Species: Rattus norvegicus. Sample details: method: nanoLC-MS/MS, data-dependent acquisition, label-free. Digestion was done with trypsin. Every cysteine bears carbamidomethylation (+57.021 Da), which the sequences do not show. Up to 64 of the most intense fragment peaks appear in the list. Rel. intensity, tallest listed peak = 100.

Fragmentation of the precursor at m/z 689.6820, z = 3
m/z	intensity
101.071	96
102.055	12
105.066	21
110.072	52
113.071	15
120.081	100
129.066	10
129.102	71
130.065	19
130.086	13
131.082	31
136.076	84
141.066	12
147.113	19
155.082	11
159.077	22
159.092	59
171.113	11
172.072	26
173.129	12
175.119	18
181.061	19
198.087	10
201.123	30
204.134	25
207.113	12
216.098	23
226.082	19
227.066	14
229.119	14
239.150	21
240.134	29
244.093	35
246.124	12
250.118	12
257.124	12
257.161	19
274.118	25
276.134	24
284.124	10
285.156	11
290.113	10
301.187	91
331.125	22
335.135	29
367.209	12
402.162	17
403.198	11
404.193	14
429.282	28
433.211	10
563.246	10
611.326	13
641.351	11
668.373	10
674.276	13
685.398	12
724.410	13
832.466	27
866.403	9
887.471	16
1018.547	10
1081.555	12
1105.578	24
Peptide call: ASQDIGNYLSWFQQKPGK
How sure: very strong
Chemical formula: C94H139N25O28 | Share of listed intensity explained: 55% | Backbone bonds with an ion: 10 of 17 | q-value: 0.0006 | Residues the ladder does not order: A1-S2, Q3-D4, I5-L9
What each peak is:
  101.07 imm Q
  120.08 imm F
  129.10 y1-H2O+
  130.09 y1-NH3+
  131.08 a2+
  136.08 imm Y
  141.07 b2-H2O+
  147.11 y1+
  159.08 b2+
  159.09 imm W
  204.13 y2+
  285.16 int(IGN)
  301.19 y3+
  331.13 int(SQD)
  335.14 int(GNY)
  402.16 b4+
  404.19 int(FQQ)
  429.28 y4+
  668.37 y6-NH3+
  685.40 y6+
  832.47 y7+
  1018.55 y8+
  1105.58 y9+